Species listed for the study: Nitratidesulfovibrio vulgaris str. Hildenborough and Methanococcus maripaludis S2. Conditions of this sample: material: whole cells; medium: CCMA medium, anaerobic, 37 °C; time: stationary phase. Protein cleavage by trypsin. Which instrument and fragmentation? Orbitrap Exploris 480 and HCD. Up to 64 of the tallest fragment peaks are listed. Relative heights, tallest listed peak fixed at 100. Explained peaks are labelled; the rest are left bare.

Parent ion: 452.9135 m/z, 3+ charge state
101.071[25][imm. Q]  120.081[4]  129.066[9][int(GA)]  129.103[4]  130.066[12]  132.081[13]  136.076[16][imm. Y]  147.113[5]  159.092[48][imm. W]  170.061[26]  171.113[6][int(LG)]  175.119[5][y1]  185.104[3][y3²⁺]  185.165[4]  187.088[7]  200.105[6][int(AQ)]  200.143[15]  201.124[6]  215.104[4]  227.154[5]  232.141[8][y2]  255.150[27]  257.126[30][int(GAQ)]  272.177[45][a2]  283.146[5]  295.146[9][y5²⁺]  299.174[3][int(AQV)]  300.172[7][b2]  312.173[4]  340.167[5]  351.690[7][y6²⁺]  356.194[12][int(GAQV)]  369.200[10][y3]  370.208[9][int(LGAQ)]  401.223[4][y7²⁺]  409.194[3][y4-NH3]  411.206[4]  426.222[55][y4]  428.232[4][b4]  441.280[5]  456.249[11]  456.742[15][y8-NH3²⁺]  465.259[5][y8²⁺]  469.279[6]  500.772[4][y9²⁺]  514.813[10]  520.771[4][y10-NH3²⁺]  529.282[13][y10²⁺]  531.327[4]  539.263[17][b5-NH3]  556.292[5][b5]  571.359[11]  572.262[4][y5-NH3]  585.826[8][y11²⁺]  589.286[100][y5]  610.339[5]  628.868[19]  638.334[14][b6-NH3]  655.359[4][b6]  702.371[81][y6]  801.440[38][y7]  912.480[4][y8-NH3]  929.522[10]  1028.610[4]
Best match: WLGAQVLYGHGR, 99%
Formula: C63H93N19O15; Theoretical neutral mass: 1355.7099 Da; Precursor mass error: +6.5 ppm; Backbone bonds with an ion: 11 of 11; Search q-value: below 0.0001; Protein's organism: Nitratidesulfovibrio vulgaris; Residues whose order the peaks leave open: none